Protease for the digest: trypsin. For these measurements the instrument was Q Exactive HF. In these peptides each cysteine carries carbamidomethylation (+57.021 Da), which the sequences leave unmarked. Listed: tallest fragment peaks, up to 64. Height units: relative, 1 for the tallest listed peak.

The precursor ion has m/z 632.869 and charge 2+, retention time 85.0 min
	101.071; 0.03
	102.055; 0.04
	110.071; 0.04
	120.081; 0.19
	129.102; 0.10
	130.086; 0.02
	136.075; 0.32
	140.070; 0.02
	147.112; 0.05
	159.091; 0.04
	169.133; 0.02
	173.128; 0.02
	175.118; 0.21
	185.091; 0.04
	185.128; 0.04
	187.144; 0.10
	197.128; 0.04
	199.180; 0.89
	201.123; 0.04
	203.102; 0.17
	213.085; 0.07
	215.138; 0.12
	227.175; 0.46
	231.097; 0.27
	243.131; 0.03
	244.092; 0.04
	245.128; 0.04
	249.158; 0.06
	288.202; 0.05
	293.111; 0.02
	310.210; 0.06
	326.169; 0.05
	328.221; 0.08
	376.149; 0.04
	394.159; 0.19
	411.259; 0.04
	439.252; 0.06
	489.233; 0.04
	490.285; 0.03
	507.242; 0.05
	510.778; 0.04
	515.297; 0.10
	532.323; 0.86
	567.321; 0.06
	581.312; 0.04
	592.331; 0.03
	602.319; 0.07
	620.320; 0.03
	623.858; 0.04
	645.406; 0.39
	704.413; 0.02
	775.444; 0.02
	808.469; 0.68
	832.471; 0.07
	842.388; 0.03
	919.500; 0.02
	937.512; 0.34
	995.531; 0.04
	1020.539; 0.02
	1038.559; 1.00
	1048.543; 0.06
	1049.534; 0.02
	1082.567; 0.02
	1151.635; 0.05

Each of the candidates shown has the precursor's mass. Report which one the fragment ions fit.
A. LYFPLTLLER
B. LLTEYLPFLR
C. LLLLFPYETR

B - LLTEYLPFLR.

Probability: 99%
Annotation: y1 at 175.118 | y2 at 288.202 | y4 at 532.323 | y5 at 645.406 | y6 at 808.469 | y7 at 937.512 | y8 at 1038.559 | y9 at 1151.635 | b2 at 227.175 | b3 at 328.221 | y4-NH3 at 515.297 | y7-H2O at 919.500 | y8-H2O at 1020.539 | y8-H2O++ at 510.778 | y9-H2O++ at 567.321 | b3-H2O at 310.210 | b4-H2O at 439.252 | b5-H2O at 602.319 | a2 at 199.180 | parent-H2O++ at 623.858 | LT-CO internal at 187.144 | LT-H2O internal at 197.128 | TE-CO internal at 203.102 | TE-H2O internal at 213.085 | LT internal at 215.138 | TE internal at 231.097 | PF internal at 245.128 | EY internal at 293.111 | TEY-H2O internal at 376.149 | TEY internal at 394.159 | LTEY internal at 507.242 | imm(E) at 102.055 | imm(F) at 120.081 | imm(Y) at 136.075
Apparently also in the isolation window: NQEVDIISYGATIMAIR (3+), giving y6 at 704.413 | y7 at 775.444 | y8 at 832.471 | y9 at 995.531 | y10 at 1082.567